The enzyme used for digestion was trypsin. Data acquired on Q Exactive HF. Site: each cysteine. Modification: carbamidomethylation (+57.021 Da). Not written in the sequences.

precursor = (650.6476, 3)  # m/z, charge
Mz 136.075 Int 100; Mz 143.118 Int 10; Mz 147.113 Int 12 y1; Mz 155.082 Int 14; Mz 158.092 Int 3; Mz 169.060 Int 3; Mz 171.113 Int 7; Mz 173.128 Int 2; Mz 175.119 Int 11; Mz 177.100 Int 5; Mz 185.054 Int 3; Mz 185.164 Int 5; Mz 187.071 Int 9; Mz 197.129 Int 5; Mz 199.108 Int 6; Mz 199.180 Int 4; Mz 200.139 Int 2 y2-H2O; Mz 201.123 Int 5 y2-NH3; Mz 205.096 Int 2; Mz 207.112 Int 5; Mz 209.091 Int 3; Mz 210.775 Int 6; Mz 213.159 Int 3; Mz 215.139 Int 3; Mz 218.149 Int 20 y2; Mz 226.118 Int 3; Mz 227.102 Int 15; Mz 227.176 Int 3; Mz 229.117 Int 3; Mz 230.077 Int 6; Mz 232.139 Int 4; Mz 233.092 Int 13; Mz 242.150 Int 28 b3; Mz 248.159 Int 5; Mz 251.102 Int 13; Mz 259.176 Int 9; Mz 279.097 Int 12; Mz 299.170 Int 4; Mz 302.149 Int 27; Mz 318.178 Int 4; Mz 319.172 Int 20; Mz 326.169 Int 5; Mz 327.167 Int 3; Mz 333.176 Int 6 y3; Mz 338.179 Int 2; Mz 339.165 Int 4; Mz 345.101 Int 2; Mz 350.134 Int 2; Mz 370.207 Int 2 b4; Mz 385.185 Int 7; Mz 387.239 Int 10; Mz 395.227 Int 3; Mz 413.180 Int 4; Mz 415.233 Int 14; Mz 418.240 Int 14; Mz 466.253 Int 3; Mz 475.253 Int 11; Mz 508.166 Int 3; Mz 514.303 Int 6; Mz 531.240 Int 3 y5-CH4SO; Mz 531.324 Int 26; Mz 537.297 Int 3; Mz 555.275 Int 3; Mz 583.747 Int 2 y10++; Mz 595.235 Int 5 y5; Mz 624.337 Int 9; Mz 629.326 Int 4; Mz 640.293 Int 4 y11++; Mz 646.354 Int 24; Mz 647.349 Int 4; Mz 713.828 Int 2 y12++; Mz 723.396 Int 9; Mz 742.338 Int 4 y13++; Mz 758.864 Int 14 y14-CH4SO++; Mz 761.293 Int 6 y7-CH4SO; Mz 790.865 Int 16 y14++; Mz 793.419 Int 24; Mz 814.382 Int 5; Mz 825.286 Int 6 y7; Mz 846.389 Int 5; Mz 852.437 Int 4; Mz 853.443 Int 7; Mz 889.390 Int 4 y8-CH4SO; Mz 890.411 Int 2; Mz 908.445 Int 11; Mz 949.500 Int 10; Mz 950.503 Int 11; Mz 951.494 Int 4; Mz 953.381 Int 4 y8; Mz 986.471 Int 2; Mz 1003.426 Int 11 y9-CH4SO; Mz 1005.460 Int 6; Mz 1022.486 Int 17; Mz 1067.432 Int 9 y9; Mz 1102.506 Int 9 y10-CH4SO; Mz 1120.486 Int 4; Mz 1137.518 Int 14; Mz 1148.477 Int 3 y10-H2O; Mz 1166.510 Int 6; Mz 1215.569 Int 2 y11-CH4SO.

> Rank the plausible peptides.
AGLQPGFLVNKDDM[+15.9949]DDAK
Assignment confidence: 99%
Close rivals: none

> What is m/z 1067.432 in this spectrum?
The ion at m/z 1067.432 is y9, corresponding to the last 9 residues (NKDDMDDAK), charge 1+.

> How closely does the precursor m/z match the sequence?
Theory gives m/z 650.6473; the error is then +0.5 ppm.

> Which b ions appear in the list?
b3 and b4.

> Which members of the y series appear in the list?
y1, y2, y3, y5, y7, y8, y9, y10, y11, y12, y13 and y14.